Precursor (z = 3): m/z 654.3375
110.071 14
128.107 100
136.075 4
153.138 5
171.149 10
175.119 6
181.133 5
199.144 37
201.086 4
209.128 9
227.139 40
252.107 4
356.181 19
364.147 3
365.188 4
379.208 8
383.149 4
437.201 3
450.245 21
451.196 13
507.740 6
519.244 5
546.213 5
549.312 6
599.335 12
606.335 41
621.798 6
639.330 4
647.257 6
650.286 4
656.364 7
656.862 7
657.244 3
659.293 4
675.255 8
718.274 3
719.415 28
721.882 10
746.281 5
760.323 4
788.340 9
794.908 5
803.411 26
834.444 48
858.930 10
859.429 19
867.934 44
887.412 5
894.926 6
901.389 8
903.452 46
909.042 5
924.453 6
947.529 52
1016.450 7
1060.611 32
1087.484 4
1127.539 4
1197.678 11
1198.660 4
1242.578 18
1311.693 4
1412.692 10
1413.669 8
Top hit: (ac)-IAEYMNHLIDIGVAGFR
Confidence: secure
Mods: acetylation on the N-terminus; Chemical formula: C89H137N23O25S; Monoisotopic mass: 1959.9877 Da; Mass error: +1.5 ppm; Matched intensity: 85%; Measured neutral mass: 1959.991 Da; Residues whose order the peaks leave open: G15-F16
Fragment ions: immonium H (110.071); a_1 (128.107); immonium Y (136.075); y_1 (175.119); a_2 (199.144); int AE (201.086); b_2-H2O (209.128); b_2 (227.139); int NH (252.107); b_3 (356.181); int AEY (364.147); y_3 (379.208); int MNH (383.149); y_4 (450.245); b_7(2+) (451.196); b_8(2+) (507.740); b_4 (519.244); int YMNH (546.213); y_5 (549.312); y_11(2+) (599.335); y_6 (606.335); b_10(2+) (621.798); b_5 (650.286); y_12(2+) (656.364); y_12(2+) M+1 (656.862); y_7 (719.415); y_13(2+) (721.882); y_14(2+) (803.411); y_8 (834.444); y_15-H2O(2+) (858.930); y_15-NH3(2+) (859.429); y_15(2+) (867.934); b_7 (901.389); y_16(2+) (903.452); y_9 (947.529); y_10 (1060.611); y_11 (1197.678); b_10 (1242.578); b_12 (1412.692)

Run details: Sample: Homo sapiens. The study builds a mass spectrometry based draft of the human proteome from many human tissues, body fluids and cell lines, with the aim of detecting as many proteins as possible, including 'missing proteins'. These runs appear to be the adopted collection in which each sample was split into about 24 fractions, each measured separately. The digesting enzyme was trypsin. The method of fragmentation was HCD.